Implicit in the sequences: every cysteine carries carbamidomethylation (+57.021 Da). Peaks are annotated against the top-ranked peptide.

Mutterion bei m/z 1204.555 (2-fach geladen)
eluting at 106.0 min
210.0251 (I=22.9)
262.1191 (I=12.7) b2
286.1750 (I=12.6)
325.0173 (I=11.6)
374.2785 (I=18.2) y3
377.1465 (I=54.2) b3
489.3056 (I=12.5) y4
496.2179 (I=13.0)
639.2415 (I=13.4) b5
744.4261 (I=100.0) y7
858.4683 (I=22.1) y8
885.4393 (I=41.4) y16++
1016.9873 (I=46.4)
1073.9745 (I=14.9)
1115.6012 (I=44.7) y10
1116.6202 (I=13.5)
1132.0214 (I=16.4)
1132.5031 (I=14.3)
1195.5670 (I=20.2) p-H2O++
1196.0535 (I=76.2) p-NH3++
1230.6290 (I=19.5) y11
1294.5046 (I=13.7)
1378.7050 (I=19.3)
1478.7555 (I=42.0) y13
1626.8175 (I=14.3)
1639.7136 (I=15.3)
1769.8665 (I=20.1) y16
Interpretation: FNDFDGSFTFDEKNPSADKVK (almost certain, 99%)
Chemical formula: C108H154N26O37; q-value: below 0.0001; From protein: UPF0312 protein PA0423 (PA0423, Q9I690); Observed mass: 2407.095 Da

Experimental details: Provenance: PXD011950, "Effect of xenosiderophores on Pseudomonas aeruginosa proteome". Sample from Pseudomonas aeruginosa PAO1. Conditions of this sample: strain: PAO1; material: cell lysate; medium: iron-starvation medium. Protein digestion was performed with trypsin. Instrument: Q Exactive.